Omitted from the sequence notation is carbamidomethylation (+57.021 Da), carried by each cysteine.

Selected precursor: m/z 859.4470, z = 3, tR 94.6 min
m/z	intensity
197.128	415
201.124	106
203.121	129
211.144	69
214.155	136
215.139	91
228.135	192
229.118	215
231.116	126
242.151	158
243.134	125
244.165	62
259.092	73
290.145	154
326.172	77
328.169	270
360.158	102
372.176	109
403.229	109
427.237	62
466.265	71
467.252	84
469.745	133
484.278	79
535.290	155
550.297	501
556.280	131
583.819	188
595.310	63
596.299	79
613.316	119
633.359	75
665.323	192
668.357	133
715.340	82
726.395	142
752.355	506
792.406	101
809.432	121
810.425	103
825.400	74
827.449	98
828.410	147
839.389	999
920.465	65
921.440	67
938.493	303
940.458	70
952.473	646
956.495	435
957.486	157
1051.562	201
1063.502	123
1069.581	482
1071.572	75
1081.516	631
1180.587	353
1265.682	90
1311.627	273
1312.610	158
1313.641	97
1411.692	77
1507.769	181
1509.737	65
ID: QLLEELTELPVM(ox)VELASDFLDR, 99%
Molecular formula: C114H186N26O39S
Monoisotopic mass: 2575.3091 Da
Bond coverage: 13 of 21
Observed mass: 2575.319 Da
Order taken from the database: Q1-L2, L3-E4, P10-V11, M12-A16, D21-R22
Marked peaks:
- a2, 214.155
- b2, 242.151
- y2, 290.145
- int(LEE), 372.176
- y3, 403.229
- b4-H2O, 466.265
- b4-NH3, 467.252
- b4, 484.278
- y4, 550.297
- b5-H2O, 595.310
- b5-NH3, 596.299
- b5, 613.316
- y5, 665.323
- b6, 726.395
- y6, 752.355
- b7-H2O, 809.432
- b7-NH3, 810.425
- b7, 827.449
- b8-H2O, 938.493
- b8, 956.495
- b9-H2O, 1051.562
- b9, 1069.581
- b11, 1265.682
- y11, 1311.627
- y13, 1507.769

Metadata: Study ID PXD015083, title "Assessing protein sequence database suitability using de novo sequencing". Conditions of this sample: organism: Leucoraja erinacea (little skate); material: ampullae of Lorenzini hydrogel; extract: tryptic digest, MCX solid phase extraction. Protein digestion was performed with trypsin. Method used for fragmentation: HCD.